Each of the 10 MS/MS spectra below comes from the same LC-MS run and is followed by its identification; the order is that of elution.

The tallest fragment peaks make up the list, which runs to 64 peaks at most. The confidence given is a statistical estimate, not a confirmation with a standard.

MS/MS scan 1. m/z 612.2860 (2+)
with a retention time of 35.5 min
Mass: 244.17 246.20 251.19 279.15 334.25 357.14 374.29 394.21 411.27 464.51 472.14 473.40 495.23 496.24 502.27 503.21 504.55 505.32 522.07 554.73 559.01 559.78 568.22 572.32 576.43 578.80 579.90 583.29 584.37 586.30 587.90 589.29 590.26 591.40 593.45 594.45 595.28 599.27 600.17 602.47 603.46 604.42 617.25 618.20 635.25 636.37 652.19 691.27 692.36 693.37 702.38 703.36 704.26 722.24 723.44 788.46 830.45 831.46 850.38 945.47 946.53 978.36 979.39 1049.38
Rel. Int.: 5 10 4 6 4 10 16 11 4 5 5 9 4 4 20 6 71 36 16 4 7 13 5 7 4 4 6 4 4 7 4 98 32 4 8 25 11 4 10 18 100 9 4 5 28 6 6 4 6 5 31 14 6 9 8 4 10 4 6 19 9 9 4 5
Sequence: YDDQLSQQAR
Confidence in the match: confident
PTMs: none; Molecular formula: C50H78N16O20; Calculated mass: 1222.5578 Da; Precursor error: -0.3 ppm
Labelled peaks: 246.20 (y2+), 251.19 (a2+), 279.15 (b2+), 357.14 (y3-NH3+), 374.29 (y3+), 394.21 (b3+), 473.40 (y8++), 502.27 (y4+), 503.21 (y4+ isotope), 522.07 (b4+), 572.32 (y5-NH3+), 589.29 (y5+), 590.26 (y5+ isotope), 603.46 (precursor-H2O++), 617.25 (b5-H2O+), 618.20 (b5-NH3+), 635.25 (b5+), 636.37 (b5+ isotope), 702.38 (y6+), 703.36 (y6+ isotope), 722.24 (b6+), 830.45 (y7+), 831.46 (y7+ isotope), 850.38 (b7+), 945.47 (y8+), 946.53 (y8+ isotope), 978.36 (b8+), 979.39 (b8+ isotope), 1049.38 (b9+)

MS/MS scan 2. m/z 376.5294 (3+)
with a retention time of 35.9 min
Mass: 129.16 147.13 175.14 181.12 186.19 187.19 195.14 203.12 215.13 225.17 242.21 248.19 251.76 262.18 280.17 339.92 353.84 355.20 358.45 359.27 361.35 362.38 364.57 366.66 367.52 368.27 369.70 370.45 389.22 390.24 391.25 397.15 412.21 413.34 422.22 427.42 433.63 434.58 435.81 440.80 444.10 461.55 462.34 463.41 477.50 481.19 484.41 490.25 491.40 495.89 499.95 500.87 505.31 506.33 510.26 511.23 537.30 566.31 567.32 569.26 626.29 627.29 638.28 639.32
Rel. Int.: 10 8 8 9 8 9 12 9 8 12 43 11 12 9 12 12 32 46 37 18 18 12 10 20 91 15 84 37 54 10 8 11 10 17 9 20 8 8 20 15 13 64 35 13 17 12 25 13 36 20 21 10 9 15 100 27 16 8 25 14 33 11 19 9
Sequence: HGGHLGFFQK
Confidence in the match: confident
PTMs: none; Molecular formula: C53H74N16O12; Calculated mass: 1126.5672 Da; Precursor error: -0.7 ppm
Labelled peaks: 147.13 (y1+), 195.14 (b2+ or b4++), 251.76 (b5++), 280.17 (b6++), 353.84 (b7++), 389.22 (b4+), 390.24 (b4+ isotope), 422.22 (y3+), 427.42 (b8++), 491.40 (b9++), 495.89 (y9++), 569.26 (y4+), 626.29 (y5+), 627.29 (y5+ isotope)

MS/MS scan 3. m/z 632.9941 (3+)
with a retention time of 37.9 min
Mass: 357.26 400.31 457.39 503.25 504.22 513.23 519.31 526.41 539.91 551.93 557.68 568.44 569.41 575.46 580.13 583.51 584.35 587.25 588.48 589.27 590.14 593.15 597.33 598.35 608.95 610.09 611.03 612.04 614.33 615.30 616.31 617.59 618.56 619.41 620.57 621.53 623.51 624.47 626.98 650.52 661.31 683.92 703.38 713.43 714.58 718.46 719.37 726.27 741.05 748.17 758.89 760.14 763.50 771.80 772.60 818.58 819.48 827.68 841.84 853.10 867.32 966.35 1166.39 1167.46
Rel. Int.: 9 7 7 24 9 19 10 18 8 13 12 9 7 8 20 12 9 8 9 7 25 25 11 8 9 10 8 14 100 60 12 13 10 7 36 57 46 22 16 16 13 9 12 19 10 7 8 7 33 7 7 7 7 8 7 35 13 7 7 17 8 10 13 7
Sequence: EPQNEKEEAEVTLRPK
Confidence in the match: confident
PTMs: none; Molecular formula: C80H133N23O30; Calculated mass: 1895.9589 Da; Precursor error: +0.8 ppm
Labelled peaks: 357.26 (y6++), 400.31 (y3+), 457.39 (y8++), 513.23 (y4+), 519.31 (b9-H2O++), 557.68 (y14+++), 580.13 (b5-H2O+), 590.14 (y15+++), 593.15 (b10++), 597.33 (y5-NH3+), 614.33 (y5+), 626.98 (precursor-H2O+++), 650.52 (y11++), 683.92 (b12-H2O++), 713.43 (y6+), 714.58 (y6+ isotope), 726.27 (b6+), 771.80 (y13++), 818.58 (b14-H2O++), 966.35 (b8-H2O+)

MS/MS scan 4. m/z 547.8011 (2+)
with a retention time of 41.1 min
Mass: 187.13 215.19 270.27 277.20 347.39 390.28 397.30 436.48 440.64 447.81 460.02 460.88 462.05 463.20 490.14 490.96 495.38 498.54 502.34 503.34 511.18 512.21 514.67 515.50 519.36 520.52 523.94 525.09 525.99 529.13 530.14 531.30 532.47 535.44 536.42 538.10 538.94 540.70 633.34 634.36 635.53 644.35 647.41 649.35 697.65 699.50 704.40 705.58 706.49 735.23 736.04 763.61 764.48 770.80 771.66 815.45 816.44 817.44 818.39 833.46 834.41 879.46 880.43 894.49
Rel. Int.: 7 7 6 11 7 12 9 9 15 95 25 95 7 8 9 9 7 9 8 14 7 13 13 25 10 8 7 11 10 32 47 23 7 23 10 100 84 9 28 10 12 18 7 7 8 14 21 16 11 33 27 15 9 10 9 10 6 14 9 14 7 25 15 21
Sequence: FLTERTATR
Confidence in the match: fairly confident
PTMs: none; Molecular formula: C47H79N15O15; Calculated mass: 1093.5880 Da; Precursor error: -0.3 ppm
Labelled peaks: 347.39 (y3+), 460.88 (b8++), 463.20 (a4+), 647.41 (b5+), 817.44 (y7-NH3+), 818.39 (y7-NH3+ isotope)

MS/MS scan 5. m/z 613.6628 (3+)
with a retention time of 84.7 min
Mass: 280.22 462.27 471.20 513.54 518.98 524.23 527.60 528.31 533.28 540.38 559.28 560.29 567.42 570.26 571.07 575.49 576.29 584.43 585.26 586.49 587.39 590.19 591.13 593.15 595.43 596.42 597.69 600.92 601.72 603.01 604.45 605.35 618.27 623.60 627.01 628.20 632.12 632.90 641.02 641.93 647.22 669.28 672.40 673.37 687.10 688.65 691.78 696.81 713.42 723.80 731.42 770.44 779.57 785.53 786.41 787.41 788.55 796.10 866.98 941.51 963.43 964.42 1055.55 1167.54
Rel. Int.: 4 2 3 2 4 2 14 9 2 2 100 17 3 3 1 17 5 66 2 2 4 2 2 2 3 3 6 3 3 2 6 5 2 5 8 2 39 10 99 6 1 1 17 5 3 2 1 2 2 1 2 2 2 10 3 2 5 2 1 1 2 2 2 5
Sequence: FSHTLSNPGLLIPSAER
Confidence in the match: confident
PTMs: none; Molecular formula: C82H131N23O25; Calculated mass: 1837.9686 Da; Precursor error: -1.1 ppm
Labelled peaks: 280.22 (y5++), 471.20 (b9++), 527.60 (b10++), 559.28 (y5+), 560.29 (y5+ isotope), 575.49 (b11-H2O++ or y11-NH3++), 632.12 (b12-H2O++), 641.02 (b12++), 672.40 (y6+), 673.37 (b6+), 785.53 (y7+), 786.41 (y7+ isotope), 941.51 (b9+), 1167.54 (b11+)

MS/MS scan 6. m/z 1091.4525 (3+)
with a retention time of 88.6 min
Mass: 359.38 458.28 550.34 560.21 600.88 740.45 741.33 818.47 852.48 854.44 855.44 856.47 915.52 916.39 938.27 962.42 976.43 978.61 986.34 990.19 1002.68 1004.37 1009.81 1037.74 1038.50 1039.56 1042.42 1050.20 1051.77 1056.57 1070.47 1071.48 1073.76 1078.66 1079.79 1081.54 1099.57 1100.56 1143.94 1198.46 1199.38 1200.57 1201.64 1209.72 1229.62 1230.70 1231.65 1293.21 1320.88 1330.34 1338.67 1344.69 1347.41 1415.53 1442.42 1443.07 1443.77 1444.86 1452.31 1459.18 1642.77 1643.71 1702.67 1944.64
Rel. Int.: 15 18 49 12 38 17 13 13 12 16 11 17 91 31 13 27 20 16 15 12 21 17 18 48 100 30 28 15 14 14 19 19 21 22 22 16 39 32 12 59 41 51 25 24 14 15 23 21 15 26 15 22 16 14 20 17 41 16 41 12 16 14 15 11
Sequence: VEAAPEEEDNNPFAEDADETPSPSQEDSPR
Confidence in the match: fairly confident
PTMs: none; Molecular formula: C134H198N36O60; Calculated mass: 3271.3549 Da; Precursor error: -5.9 ppm
Labelled peaks: 359.38 (y3+), 458.28 (y8++), 550.34 (y10++), 600.88 (y11++), 818.47 (y7+), 915.52 (y8+), 916.39 (y8+ isotope), 1002.68 (y9+), 1056.57 (a10+), 1078.66 (b20-H2O++), 1081.54 (y10-H2O+), 1099.57 (y10+), 1100.56 (y10+ isotope), 1198.46 (b11+), 1199.38 (b11+ isotope), 1200.57 (y11+), 1201.64 (y11+ isotope), 1209.72 (y22++), 1338.67 (y24++), 1642.77 (b15+), 1643.71 (b15+ isotope)

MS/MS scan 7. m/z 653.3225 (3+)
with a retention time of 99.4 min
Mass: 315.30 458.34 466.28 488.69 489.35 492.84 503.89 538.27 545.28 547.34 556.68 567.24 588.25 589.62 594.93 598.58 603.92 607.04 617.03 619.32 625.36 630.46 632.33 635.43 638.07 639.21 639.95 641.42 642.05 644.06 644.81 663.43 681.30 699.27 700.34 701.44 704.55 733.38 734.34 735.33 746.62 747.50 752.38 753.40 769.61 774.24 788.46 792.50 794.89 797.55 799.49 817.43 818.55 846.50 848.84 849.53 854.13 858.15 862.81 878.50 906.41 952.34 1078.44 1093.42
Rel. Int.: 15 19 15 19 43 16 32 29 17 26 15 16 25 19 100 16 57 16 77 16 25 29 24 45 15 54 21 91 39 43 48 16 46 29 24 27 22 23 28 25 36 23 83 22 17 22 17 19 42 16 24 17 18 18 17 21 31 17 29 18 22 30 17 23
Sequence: RLDVSQFC(+57.02)SIANTTMSK
Confidence in the match: confident
PTMs: carbamidomethylation on C8; Molecular formula: C81H136N24O28S2; Calculated mass: 1956.9397 Da; Precursor error: +3.0 ppm
Labelled peaks: 466.28 (y4+), 503.89 (b8++), 547.34 (b9++), 556.68 (y10++), 567.24 (y5+), 594.93 (b10-H2O++), 603.92 (b10++), 630.46 (y11++ or b11-H2O++), 639.21 (b11++), 681.30 (y6+), 699.27 (b6+), 734.34 (y7-H2O+), 746.62 (b13++), 752.38 (y7+), 753.40 (y7+ isotope), 788.46 (b14-H2O++), 797.55 (b14++), 846.50 (b7+), 862.81 (b15++), 906.41 (b16++), 952.34 (y9+), 1093.42 (b9+)

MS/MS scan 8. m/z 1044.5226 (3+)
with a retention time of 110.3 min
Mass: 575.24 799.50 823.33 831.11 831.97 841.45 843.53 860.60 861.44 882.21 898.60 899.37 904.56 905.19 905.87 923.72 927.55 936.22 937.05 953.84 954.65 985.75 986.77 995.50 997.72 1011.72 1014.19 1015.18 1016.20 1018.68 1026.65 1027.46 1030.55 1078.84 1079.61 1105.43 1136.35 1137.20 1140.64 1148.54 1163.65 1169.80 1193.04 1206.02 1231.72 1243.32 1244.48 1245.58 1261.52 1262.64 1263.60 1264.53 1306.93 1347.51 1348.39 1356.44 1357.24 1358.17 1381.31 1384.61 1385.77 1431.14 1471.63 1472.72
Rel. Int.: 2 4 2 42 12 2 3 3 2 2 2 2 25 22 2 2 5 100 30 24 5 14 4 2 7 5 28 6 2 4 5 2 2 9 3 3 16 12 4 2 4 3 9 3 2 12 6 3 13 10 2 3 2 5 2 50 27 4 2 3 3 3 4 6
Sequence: AAMFPETLDEGVPIPSTQVHPDQPTAVQR
Confidence in the match: fairly confident
PTMs: none; Molecular formula: C137H215N37O45S; Calculated mass: 3130.5393 Da; Precursor error: +2.1 ppm
Labelled peaks: 799.50 (y7+), 831.11 (y15++), 904.56 (y25+++), 936.22 (y17++), 953.84 (y26+++), 985.75 (y18++), 1011.72 (y9+), 1014.19 (y19++), 1078.84 (y20++), 1105.43 (b10+), 1136.35 (y21++), 1148.54 (y10+), 1193.04 (y22++), 1243.32 (y23++), 1261.52 (b12+), 1262.64 (b12+ isotope), 1356.44 (y25++), 1471.63 (b14+)

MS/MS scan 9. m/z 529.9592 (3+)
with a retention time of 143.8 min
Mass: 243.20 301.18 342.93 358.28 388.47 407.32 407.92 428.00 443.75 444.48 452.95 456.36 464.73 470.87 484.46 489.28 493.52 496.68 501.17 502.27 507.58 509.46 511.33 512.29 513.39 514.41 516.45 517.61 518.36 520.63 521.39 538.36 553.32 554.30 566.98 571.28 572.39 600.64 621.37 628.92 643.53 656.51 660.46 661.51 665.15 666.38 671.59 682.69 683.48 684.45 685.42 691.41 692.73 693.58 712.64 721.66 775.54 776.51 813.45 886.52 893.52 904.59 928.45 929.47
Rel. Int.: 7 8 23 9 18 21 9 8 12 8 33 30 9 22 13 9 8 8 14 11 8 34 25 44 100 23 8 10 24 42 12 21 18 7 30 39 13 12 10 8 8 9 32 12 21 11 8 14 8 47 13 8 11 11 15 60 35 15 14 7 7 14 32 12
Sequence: QIDTILEDFGPVLK
Confidence in the match: fairly confident
PTMs: none; Molecular formula: C73H118N16O23; Calculated mass: 1586.8556 Da; Precursor error: +0.1 ppm
Labelled peaks: 243.20 (y2-NH3+), 388.47 (y7++), 407.32 (b7++), 452.95 (y8++), 456.36 (y4+), 464.73 (b8++), 509.46 (y9++), 513.39 (y5+), 514.41 (y5+ isotope), 538.36 (b9++), 553.32 (b5-H2O+), 566.98 (b10++), 571.28 (b5+), 572.39 (b5+ isotope), 660.46 (y6+), 661.51 (y6+ isotope), 665.15 (b12++ or y12-H2O++), 684.45 (b6+), 685.42 (b6+ isotope), 721.66 (b13++), 775.54 (y7+), 776.51 (y7+ isotope), 813.45 (b7+), 886.52 (y8-H2O+), 904.59 (y8+), 928.45 (b8+), 929.47 (b8+ isotope)

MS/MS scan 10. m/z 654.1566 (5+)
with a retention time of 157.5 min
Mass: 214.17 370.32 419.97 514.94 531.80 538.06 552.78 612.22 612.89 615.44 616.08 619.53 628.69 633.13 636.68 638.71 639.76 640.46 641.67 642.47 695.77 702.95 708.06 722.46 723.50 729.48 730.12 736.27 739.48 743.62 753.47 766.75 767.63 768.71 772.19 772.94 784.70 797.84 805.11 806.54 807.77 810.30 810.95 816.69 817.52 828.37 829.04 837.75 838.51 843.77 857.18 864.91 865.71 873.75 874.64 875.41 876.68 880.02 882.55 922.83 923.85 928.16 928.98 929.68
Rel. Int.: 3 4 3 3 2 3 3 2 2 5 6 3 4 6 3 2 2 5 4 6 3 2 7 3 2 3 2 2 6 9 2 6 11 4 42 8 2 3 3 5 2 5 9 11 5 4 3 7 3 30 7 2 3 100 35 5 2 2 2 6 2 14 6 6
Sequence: LIADNLVVDGATLQMGIGAIPDAVLSQLGHHK
Confidence in the match: fairly confident
PTMs: none; Molecular formula: C144H240N40O44S; Calculated mass: 3265.7493 Da; Precursor error: -0.8 ppm
Labelled peaks: 640.46 (b6+), 722.46 (b7-NH3+), 723.50 (b7-NH3+ isotope), 739.48 (b7+), 743.62 (y14++), 772.19 (y23+++ or y15++), 843.77 (y25+++)

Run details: Sample organism: Magallana gigas. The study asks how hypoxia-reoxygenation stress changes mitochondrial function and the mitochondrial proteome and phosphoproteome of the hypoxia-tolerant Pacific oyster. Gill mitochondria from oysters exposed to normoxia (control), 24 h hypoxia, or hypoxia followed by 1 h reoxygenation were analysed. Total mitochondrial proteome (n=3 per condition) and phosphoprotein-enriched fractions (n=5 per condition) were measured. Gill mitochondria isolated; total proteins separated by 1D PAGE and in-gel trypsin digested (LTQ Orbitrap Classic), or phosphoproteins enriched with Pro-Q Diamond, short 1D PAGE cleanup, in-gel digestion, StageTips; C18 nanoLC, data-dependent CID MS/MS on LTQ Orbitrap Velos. Sample details: material: gill mitochondria; extract: phosphoprotein-enriched mitochondrial proteins. The protein sample was treated with trypsin for digestion. Note that fragmentation was by CID. Expect fragment mass errors of up to 0.5 m/z.